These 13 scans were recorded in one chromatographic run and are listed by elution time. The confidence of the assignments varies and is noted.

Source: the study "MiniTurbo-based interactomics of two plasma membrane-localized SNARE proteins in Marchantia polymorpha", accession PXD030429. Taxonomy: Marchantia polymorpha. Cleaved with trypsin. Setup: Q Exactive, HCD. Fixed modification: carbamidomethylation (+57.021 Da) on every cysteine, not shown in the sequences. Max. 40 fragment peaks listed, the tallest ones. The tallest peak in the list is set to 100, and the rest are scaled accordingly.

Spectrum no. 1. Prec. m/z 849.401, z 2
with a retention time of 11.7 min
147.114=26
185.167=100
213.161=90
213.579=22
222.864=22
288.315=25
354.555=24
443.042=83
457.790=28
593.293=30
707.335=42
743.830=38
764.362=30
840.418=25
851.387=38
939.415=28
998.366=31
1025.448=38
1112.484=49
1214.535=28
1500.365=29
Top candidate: LVAGGSTSSSSGGGGSGSASK (0.90)
PTMs: none
Calculated monoisotopic mass: 1696.7864 Da
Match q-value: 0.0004
Measured neutral mass: 1696.787 Da
Peak assignments:
y1	147.114
a2	185.167
b2	213.161
y7	593.293
y9	707.335
y10	764.362
y11	851.387
y13	1025.448
y14	1112.484

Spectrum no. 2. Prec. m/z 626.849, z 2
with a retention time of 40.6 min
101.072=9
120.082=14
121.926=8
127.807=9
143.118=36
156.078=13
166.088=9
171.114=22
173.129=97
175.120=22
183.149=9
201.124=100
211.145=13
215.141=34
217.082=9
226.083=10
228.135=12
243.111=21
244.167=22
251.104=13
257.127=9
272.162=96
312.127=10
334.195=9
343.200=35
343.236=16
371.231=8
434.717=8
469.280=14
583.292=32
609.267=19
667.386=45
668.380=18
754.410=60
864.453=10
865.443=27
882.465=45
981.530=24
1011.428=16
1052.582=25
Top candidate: SIAVQSPTGPAPK (0.99)
PTMs: none
Calculated monoisotopic mass: 1251.6823 Da
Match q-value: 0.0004
Measured neutral mass: 1251.683 Da
Peak assignments:
Q immonium	101.072
internal-AV-CO	143.118
internal-AV	171.114
a2	173.129
b2	201.124
internal-VQ	228.135
y2	244.167
b3	272.162
y7++	334.195
a4	343.236
b4	371.231
y5	469.280
y7	667.386
y8	754.410
y9-H2O	864.453
y9-NH3	865.443
y9	882.465
y10	981.530
y11	1052.582

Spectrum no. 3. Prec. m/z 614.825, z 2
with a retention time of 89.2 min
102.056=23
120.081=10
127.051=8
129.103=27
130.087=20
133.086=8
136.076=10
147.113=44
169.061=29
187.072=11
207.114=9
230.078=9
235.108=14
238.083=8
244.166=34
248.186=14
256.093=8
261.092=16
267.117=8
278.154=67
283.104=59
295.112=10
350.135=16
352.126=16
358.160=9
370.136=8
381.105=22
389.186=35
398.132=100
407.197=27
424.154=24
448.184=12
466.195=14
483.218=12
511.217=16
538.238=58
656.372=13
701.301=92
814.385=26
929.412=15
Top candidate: GSEGEEVLAIPK (0.60); alternatively something else (0.40)
Measured neutral mass: 1227.635 Da
Peak assignments:
E immonium	102.056
b2-H2O	127.051
y1-H2O	129.103
y1-NH3	130.087
y1	147.113
y2	244.166
b3-H2O	256.093

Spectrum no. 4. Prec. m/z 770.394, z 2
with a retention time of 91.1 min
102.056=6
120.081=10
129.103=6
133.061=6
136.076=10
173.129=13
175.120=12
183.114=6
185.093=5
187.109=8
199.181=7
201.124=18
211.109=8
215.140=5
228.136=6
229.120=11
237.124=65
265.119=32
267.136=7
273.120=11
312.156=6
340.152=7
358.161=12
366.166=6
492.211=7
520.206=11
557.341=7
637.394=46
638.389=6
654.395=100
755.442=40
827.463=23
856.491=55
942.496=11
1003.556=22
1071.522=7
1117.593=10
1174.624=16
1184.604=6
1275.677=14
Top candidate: TYTGNFTTPPTALR (0.99)
PTMs: none
Calculated monoisotopic mass: 1538.7729 Da
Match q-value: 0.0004
From protein: Uncharacterized protein (AXG93_3556s1030, A0A176WJB8)
Measured neutral mass: 1538.773 Da
Peak assignments:
F immonium	120.081
Y immonium	136.076
y1	175.120
a2	237.124
b2	265.119
internal-TGN	273.120
b3	366.166
b5-NH3	520.206
y5	557.341
y6	654.395
y7	755.442
y8	856.491
y9	1003.556
y10	1117.593
y11	1174.624
y12	1275.677

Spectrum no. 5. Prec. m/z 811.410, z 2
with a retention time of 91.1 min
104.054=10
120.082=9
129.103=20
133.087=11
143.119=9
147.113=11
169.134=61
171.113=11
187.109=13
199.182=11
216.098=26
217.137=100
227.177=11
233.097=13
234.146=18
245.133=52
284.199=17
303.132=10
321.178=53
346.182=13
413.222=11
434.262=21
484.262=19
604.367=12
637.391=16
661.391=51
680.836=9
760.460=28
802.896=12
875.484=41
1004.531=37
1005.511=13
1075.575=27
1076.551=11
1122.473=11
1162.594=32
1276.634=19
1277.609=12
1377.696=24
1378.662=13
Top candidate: IMTNSAEDVGGLISSK (0.99)
PTMs: none
Calculated monoisotopic mass: 1620.8029 Da
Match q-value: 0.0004
Measured neutral mass: 1620.805 Da
Peak assignments:
M immonium	104.054
y1-H2O	129.103
internal-GL-CO	143.119
y1	147.113
internal-GL	171.113
internal-LI-CO	199.182
internal-TN	216.098
a2	217.137
internal-LI	227.177
internal-MT	233.097
y2	234.146
b2	245.133
internal-GLI	284.199
internal-TNS	303.132
y3	321.178
b3	346.182
y4	434.262
y6	604.367
y7	661.391
y14-NH3++	680.836
y8	760.460
parent-NH3++	802.896
y9	875.484
y10	1004.531
y11	1075.575
y12	1162.594
y13	1276.634
y14	1377.696

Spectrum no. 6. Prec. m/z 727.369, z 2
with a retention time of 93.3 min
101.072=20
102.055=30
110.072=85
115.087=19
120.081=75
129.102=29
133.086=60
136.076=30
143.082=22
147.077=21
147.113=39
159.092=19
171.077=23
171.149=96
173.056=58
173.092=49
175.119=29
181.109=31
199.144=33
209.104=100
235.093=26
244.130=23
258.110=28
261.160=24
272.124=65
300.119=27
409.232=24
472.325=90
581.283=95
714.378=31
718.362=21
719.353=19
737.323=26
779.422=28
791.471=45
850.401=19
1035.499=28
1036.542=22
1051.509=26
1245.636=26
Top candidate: HAEEQAAIETNIK (0.90)
PTMs: none
Calculated monoisotopic mass: 1452.7209 Da
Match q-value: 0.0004
From protein: Uncharacterized protein (Mp_4g05140, A0AAF6B6J3)
Measured neutral mass: 1452.723 Da
Peak assignments:
Q immonium	101.072
E immonium	102.055
H immonium	110.072
y1-H2O	129.102
y1	147.113
a2	181.109
b2	209.104
parent-H2O++	718.362
b7	737.323
b8	850.401
y11	1245.636

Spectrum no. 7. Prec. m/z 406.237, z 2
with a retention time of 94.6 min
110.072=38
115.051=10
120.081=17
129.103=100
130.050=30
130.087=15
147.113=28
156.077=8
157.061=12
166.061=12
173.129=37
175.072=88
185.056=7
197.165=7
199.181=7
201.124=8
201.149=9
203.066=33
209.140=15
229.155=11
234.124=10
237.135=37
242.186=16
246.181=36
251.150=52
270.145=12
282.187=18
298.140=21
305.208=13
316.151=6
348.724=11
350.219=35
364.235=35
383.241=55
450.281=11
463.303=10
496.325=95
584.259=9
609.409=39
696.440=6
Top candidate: DSIIHVK (0.99)
PTMs: none
Calculated monoisotopic mass: 810.4600 Da
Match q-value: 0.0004
From protein: C-CAP/cofactor C-like domain-containing protein (AXG93_613s1030, A0A176VNS2)
Measured neutral mass: 810.459 Da
Peak assignments:
H immonium	110.072
y1-H2O	129.103
y1-NH3	130.087
y1	147.113
internal-SI-CO	173.129
a2	175.072
b2-H2O	185.056
internal-SI	201.124
b2	203.066
internal-HV-CO	209.140
y2-NH3	229.155
internal-HV	237.135
y2	246.181
internal-IH	251.150
b3-H2O	298.140
y5++	305.208
b3	316.151
y6++	348.724
internal-IHV	350.219
internal-IIH	364.235
y3	383.241
internal-IIHV	463.303
y4	496.325
y5	609.409
y6	696.440

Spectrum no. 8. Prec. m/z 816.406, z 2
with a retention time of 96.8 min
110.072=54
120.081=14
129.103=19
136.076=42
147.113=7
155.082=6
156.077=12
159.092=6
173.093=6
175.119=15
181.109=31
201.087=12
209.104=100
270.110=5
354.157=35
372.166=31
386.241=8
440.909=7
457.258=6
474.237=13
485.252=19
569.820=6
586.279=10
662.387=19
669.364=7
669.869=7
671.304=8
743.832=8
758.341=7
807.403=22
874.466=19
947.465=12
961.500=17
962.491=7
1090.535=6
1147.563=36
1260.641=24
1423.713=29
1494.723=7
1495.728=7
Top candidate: HAYLGESPDSSSIIR (0.99)
PTMs: none
Calculated monoisotopic mass: 1630.7951 Da
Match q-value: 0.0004
From protein: RRM domain-containing protein (AXG93_4324s1470, A0A176W012)
Measured neutral mass: 1630.797 Da
Peak assignments:
H immonium	110.072
Y immonium	136.076
y1	175.119
a2	181.109
b2	209.104
b3-H2O	354.157
b3	372.166
a4	457.258
b4	485.252
y6	662.387
b6	671.304
b7	758.341
parent-H2O++	807.403
y8	874.466
y9	961.500
y10	1090.535
y11	1147.563
y12	1260.641
y13	1423.713
y14	1494.723
y14 isotope	1495.728

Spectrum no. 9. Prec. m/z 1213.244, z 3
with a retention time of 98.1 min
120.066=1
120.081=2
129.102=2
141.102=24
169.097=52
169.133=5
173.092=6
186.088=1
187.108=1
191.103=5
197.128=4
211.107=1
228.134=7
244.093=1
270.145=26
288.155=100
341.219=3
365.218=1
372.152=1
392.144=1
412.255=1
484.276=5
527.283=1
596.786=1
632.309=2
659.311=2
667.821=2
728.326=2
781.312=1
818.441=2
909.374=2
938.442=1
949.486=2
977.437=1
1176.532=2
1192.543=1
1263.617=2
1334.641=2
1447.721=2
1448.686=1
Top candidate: VQLADKYMNEAALGDANADAIAQGNFFEDAPVPAT (0.90)
PTMs: none
Calculated monoisotopic mass: 3636.7042 Da
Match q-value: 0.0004
From protein: Ribulose bisphosphate carboxylase/oxygenase activase, chloroplastic (Mp_3g03990, A0AAF6AX84)
Measured neutral mass: 3636.710 Da
Peak assignments:
y1	120.066
F immonium	120.081
internal-AP-CO	141.102
internal-AP	169.097
internal-PV-CO	169.133
y2-H2O	173.092
internal-AN	186.088
y2	191.103
internal-PV	197.128
b2-NH3	211.107
b2	228.134
internal-NE	244.093
y3-H2O	270.145
y3	288.155
b3	341.219
internal-APVP	365.218
internal-DANA	372.152
internal-FED	392.144
b4	412.255
y5	484.276
b5	527.283
b10++	596.786
b11++	632.309
b12-NH3++	659.311
b12++	667.821
b7	818.441
b18++	938.442
b8	949.486
b12	1334.641
b13	1447.721

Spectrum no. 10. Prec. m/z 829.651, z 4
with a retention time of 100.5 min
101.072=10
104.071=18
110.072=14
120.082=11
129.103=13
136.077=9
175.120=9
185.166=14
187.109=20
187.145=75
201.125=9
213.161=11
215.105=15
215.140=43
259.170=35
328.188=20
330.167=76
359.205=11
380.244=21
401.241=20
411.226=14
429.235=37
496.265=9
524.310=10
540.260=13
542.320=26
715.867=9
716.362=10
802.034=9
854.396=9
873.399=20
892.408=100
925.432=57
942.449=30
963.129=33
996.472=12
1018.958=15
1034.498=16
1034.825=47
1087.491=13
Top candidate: TLDVLVGGSATQHGGSNAAGSVAGEHPYGEHPSR (0.90)
PTMs: none
Calculated monoisotopic mass: 3314.5664 Da
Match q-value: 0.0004
From protein: RRM domain-containing protein (AXG93_4324s1470, A0A176W012)
Measured neutral mass: 3314.575 Da
Peak assignments:
Q immonium	101.072
H immonium	110.072
Y immonium	136.077
y1	175.120
internal-VL-CO	185.166
internal-SV	187.109
a2	187.145
internal-VL	213.161
internal-DV	215.105
b2	215.140
internal-LDV	328.188
b3	330.167
y3	359.205
a4	401.241
b4-H2O	411.226
b4	429.235
y4	496.265
b5-H2O	524.310
y9++	540.260
b5	542.320
y26+++	854.396
y27+++	873.399
y28+++	892.408
y29+++	925.432
y8	942.449
y30+++	963.129
y21++	1018.958
y32+++	1034.498
y32+++ isotope	1034.825
y22++	1087.491

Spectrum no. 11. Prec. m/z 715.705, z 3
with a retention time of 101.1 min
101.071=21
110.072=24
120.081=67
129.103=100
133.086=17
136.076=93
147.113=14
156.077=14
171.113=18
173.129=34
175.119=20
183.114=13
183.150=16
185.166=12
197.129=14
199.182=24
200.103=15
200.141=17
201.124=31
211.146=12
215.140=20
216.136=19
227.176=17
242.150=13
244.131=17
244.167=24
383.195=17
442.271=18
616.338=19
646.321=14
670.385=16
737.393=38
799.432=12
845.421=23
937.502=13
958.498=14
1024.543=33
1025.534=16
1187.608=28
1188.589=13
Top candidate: SKDAMLAQLYSSISAHPTPK (0.99)
PTMs: none
Calculated monoisotopic mass: 2144.0936 Da
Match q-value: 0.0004
From protein: dynamin GTPase (AXG93_1838s1110, A0A176WGT2)
Measured neutral mass: 2144.093 Da
Peak assignments:
Q immonium	101.071
H immonium	110.072
y1-H2O	129.103
Y immonium	136.076
y1	147.113
b2	216.136
y2	244.167
y4	442.271
b6	646.321
y7	737.393
b8	845.421
y9	937.502
b9	958.498
y10	1024.543
y11	1187.608

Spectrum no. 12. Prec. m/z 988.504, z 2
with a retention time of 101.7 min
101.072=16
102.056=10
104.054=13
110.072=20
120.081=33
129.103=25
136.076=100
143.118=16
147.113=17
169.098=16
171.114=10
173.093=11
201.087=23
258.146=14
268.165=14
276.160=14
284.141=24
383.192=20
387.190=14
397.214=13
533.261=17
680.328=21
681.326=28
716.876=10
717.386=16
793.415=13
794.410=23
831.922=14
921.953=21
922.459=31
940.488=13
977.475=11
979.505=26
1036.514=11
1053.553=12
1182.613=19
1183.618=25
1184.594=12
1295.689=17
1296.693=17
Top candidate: EAITEHIELFLFQEEK (0.99)
PTMs: none
Calculated monoisotopic mass: 1974.9939 Da
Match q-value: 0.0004
Measured neutral mass: 1974.993 Da
Peak assignments:
Q immonium	101.072
a1	102.056
H immonium	110.072
F immonium	120.081
y1-H2O	129.103
y1	147.113
a2	173.093
b2	201.087
y2-H2O	258.146
y2	276.160
y3-H2O	387.190
b4-H2O	397.214
y4	533.261
y5	680.328
b6	681.326
y11++	716.876
y6	793.415
b7	794.410
y13++	831.922
y7-H2O	922.459
y7	940.488
parent-H2O++	979.505
b9	1036.514
y8	1053.553
y9	1182.613
b10	1183.618
y10	1295.689
b11	1296.693

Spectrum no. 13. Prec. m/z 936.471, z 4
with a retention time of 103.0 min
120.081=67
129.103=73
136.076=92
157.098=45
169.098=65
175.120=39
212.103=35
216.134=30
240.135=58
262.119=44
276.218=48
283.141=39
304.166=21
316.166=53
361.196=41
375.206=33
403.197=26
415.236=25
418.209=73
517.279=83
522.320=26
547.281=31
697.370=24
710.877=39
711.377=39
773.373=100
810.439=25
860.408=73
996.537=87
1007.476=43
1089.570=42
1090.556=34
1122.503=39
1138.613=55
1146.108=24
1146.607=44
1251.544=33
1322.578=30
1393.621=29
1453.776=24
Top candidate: [Acetyl]-ASKPPISSTLNPNAPAFVPAAYLAAEDFSPEWWR (0.90)
PTMs: acetylation on the N-terminus
Calculated monoisotopic mass: 3741.8467 Da
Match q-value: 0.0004
Measured neutral mass: 3741.855 Da
Peak assignments:
F immonium	120.081
Y immonium	136.076
internal-AP	169.098
y1	175.120
internal-NP	212.103
internal-SK	216.134
internal-APA	240.135
internal-PNA	283.141
internal-PAF	316.166
y2	361.196
internal-PAAY	403.197
internal-PAFV	415.236
y3	547.281
b14++	710.877
b14++ isotope	711.377
y5	773.373
b8	810.439
y6	860.408
y7	1007.476
y8	1122.503
b11	1138.613
y9	1251.544
y10	1322.578
y11	1393.621